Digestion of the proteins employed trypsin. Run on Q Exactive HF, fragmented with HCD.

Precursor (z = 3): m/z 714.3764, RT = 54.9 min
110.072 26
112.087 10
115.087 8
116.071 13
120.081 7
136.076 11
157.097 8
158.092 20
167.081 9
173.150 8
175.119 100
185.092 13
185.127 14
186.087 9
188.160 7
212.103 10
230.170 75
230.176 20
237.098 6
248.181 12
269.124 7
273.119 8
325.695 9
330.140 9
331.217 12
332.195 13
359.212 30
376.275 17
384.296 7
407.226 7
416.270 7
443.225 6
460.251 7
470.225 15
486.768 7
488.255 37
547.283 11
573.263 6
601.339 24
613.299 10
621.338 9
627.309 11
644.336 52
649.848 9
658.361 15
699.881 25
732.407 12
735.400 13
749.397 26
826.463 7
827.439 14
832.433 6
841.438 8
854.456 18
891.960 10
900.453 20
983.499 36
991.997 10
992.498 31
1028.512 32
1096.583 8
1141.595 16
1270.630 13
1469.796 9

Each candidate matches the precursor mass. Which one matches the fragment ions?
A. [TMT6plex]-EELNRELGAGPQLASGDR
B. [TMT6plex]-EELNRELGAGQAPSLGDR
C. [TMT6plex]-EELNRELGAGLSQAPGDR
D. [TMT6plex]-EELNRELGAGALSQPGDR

B = [TMT6plex]-EELNRELGAGQAPSLGDR.

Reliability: 99%
Peak identities: 175.119 [y1]; 460.251 [y4]; 547.283 [y5]; 644.336 [y6]; 900.453 [y9]; 1028.512 [y11]; 1141.595 [y12]; 1270.630 [y13]; 827.439 [y16^2]; 891.960 [y17^2]; 359.212 [b1]; 488.255 [b2]; 601.339 [b3]; 621.338 [b9^2]; 649.848 [b10^2]; 749.397 [b12^2]; 841.438 [b14^2]; 158.092 [y1-17]; 273.119 [y2-17]; 330.140 [y3-17]; 443.225 [y4-17]; 627.309 [y6-17]; 854.456 [b5-17]; 983.499 [b6-17]; 1096.583 [b7-17]; 832.433 [b14-18^2]; 331.217 [a1]; 157.097 [int(PS-28)]; 167.081 [int(PS-18)]; 185.092 [int(PS)]; 186.087 [int(GQ)]; 470.225 [int(PSLGD)]; 112.087 [imm. R-17]; 230.170 [cleaved tag]